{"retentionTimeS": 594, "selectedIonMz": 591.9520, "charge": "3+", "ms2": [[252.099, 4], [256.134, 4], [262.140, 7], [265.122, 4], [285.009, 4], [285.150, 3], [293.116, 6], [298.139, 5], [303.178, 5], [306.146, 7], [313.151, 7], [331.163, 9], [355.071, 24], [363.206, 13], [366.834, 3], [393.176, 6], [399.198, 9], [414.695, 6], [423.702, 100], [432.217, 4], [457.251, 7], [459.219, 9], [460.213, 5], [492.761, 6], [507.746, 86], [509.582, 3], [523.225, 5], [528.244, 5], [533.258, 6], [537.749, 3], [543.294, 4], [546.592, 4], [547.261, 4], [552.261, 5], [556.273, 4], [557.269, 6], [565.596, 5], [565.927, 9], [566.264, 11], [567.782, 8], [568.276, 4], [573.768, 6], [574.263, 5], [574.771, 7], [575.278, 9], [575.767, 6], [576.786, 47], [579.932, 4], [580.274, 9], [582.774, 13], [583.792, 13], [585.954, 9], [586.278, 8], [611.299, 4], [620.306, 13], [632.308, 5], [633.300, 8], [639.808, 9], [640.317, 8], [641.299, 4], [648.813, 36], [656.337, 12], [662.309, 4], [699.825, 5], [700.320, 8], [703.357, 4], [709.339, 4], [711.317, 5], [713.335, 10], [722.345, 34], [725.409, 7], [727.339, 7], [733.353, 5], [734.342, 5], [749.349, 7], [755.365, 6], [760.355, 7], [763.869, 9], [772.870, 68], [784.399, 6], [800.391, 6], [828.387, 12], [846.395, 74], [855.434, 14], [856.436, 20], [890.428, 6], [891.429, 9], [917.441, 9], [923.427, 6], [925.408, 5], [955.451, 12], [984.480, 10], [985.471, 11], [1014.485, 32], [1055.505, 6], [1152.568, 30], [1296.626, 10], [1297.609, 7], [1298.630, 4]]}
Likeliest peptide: TQTFGSPAEAQKEHDK
Assignment confidence: 99%
Modified residues: none
Chemical formula: C75H116N22O28
Calculated monoisotopic mass: 1772.8329 Da
Intensity explained: 37%
Cleavages seen: 13 of 15
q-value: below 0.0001
Protein: WGR domain-containing protein (HNV28_34120, A0A7Y4MV38)
Position in protein: 39-54
Organism: Myxococcus xanthus
Precursor neutral mass: 1772.834 Da
Order not fixed by the main ion series: T1-Q2, D15-K16
Fragment annotation: {"y2": 262.140, "y3": 399.198, "y4": 528.244, "y5": 656.337, "y6": 784.399, "y7": 855.434, "y8": 984.480, "y9": 1055.505, "y10": 1152.568, "y10++": 576.786, "y11++": 620.306, "y12": 1296.626, "y12++": 648.813, "y13++": 722.345, "y14++": 772.870, "b3": 331.163, "y10-H2O++": 567.782, "y10-NH3++": 568.276, "y11-H2O++": 611.299, "y12-H2O++": 639.808, "y13-H2O++": 713.335, "y14-H2O++": 763.869, "y15-NH3++": 828.387, "b3-H2O": 313.151, "b4-H2O": 460.213, "p-H2O+++": 585.954, "p-NH3+++": 586.278, "internal-PAE": 298.139, "internal-TFG": 306.146, "internal-TFGS": 393.176}

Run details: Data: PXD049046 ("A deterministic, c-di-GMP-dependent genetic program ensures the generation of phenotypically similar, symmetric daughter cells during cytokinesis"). The sample was taken from Myxococcus xanthus. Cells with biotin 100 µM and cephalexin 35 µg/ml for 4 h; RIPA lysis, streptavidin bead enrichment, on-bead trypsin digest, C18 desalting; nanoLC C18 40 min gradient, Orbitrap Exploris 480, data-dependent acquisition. Recorded for this sample: material: cells; treatment: biotin 100 µM and cephalexin 35 µg/ml; time: 4 h; medium: 1% CTT liquid medium; extract: streptavidin enrichment of biotinylated proteins, on-bead tryptic digest. Proteins were digested with trypsin. The fragmentation method was HCD, and the measurements were made on Orbitrap Exploris 480.